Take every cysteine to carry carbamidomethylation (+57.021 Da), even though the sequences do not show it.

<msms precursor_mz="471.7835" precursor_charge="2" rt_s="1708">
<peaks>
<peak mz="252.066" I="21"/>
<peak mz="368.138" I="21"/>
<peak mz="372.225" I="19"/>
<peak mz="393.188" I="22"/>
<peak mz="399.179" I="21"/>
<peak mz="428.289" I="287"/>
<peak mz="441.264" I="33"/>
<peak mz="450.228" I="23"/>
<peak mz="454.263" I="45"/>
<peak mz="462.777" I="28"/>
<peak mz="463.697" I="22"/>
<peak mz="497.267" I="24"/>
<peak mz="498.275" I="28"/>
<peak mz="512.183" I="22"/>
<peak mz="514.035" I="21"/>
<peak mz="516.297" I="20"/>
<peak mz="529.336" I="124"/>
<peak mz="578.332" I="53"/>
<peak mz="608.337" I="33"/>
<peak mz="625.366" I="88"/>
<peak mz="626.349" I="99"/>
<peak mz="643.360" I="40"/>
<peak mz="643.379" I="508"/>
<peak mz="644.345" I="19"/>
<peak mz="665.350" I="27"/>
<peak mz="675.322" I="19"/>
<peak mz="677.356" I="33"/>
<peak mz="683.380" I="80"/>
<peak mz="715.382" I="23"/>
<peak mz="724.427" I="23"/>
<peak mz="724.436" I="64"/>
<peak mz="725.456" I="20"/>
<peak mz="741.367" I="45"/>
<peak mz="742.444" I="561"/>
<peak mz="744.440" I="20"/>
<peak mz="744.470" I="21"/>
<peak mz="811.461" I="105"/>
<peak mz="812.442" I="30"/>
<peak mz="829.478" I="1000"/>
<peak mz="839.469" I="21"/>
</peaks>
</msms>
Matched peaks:
428.29  y4+
529.34  y5+
643.38  y6+
742.44  y7+
829.48  y8+
625.37  y6-H2O+
626.35  y6-NH3+
724.44  y7-H2O+
462.78  precursor-H2O++
Matches:
#1 ISVNTPIAK - firm, 99%
Modifications: none
Chemical formula: C42H75N11O13
Mass error: -2.3 ppm
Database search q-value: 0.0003
From protein: Transcription elongation factor GreA (greA, A0A3M7LEQ0)
Measured neutral mass: 941.552 Da

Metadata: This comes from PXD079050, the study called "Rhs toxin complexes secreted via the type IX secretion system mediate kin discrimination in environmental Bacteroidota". The biological material was derived from Chryseobacterium nematophagum. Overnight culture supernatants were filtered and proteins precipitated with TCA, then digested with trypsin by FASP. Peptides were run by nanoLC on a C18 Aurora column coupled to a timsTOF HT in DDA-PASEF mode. Conditions of this sample: material: culture supernatant (secreted proteins); time: overnight culture; extract: TCA precipitation. Digestion protease: trypsin. The instrument used was timsTOF HT.